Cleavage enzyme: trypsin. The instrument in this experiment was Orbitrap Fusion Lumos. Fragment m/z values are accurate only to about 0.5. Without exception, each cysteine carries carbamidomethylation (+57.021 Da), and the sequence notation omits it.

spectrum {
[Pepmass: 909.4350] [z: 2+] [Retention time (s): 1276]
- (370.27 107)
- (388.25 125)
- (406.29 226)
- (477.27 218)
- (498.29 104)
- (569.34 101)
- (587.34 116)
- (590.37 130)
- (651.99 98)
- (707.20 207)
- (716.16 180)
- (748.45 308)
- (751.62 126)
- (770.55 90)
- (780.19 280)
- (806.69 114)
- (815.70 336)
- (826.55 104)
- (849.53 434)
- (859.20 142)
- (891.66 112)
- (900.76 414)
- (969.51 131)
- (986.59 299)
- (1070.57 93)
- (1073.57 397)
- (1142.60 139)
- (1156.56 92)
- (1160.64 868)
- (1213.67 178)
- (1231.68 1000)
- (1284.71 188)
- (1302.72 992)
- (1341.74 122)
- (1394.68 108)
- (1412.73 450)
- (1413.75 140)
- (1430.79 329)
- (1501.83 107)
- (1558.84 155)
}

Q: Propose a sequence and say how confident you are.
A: TSAGAQAASSHTGTLAGSDK
Probability: 99%
Lower-ranked matches: none

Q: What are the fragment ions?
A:
370.27,b5-18
388.25,b5
406.29,y4
477.27,y5
498.29,b6-18
569.34,b7-18
587.34,b7
590.37,y6
651.99,y14(2+)
707.20,b16(2+) or y15-18(2+)
716.16,y15(2+)
748.45,y8
751.62,y16(2+)
780.19,y17(2+)
806.69,y18-18(2+)
815.70,y18(2+)
849.53,y9
859.20,y19(2+)
900.76,prec-18(2+)
969.51,b11
986.59,y10
1070.57,b12
1073.57,y11
1142.60,y12-18
1160.64,y12
1213.67,y13-18
1231.68,y13
1284.71,y14-18
1302.72,y14
1341.74,b15
1394.68,b16-18
1412.73,b16
1430.79,y15
1501.83,y16
1558.84,y17